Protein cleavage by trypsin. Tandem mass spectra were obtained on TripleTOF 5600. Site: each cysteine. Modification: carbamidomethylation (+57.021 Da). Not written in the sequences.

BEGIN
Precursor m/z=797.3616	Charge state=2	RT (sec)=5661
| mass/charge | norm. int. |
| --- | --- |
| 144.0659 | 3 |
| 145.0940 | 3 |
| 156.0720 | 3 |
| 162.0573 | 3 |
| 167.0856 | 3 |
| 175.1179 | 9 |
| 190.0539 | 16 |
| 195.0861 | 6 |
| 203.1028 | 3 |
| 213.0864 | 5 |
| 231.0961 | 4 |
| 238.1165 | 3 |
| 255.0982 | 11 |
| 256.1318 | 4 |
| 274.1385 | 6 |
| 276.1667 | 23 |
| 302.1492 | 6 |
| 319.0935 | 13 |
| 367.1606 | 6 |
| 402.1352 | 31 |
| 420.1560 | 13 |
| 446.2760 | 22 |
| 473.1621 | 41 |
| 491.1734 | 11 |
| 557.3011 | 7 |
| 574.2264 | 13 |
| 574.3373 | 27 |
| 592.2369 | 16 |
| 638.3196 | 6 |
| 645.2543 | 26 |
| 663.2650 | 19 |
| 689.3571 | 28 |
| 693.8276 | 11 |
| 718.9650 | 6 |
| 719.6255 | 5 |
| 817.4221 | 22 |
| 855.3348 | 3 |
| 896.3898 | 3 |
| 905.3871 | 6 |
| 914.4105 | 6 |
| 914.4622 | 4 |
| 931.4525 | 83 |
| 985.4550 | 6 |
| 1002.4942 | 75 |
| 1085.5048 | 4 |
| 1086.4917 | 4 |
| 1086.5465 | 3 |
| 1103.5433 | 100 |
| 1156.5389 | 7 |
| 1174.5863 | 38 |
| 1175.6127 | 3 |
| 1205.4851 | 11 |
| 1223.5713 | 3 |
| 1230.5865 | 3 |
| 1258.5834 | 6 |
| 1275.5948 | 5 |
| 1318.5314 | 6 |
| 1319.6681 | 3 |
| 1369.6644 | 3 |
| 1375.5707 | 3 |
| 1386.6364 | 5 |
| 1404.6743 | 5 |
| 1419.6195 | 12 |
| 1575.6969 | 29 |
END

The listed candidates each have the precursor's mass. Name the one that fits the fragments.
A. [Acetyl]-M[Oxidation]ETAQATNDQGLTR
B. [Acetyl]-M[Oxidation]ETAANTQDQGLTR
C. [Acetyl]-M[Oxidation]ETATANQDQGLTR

Chosen: C ([Acetyl]-M[Oxidation]ETATANQDQGLTR). Matching the b and y ions to the spectrum gives 14 for A, 15 for B and 19 for C.

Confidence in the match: high
Labelled peaks: 162.0573 = a(1), 175.1179 = y(1), 190.0539 = b(1), 203.1028 = internal-ET-28, 213.0864 = internal-ET-18, 231.0961 = internal-ET, 255.0982 = b(2)-64, 256.1318 = internal-TAT-18, 274.1385 = internal-TAT, 276.1667 = y(2), 319.0935 = b(2), 402.1352 = b(3)-18, 446.2760 = y(4), 473.1621 = b(4)-18, 491.1734 = b(4), 557.3011 = y(5)-17, 574.2264 = b(5)-18, 574.3373 = y(5), 592.2369 = b(5), 638.3196 = y(12)^2+, 645.2543 = b(6)-18, 663.2650 = b(6), 689.3571 = y(6), 693.8276 = y(13)-18^2+, 817.4221 = y(7), 931.4525 = y(8), 985.4550 = y(9)-17, 1002.4942 = y(9), 1103.5433 = y(10), 1174.5863 = y(11), 1205.4851 = b(11), 1258.5834 = y(12)-17, 1386.6364 = y(13)-18, 1404.6743 = y(13), 1419.6195 = b(13)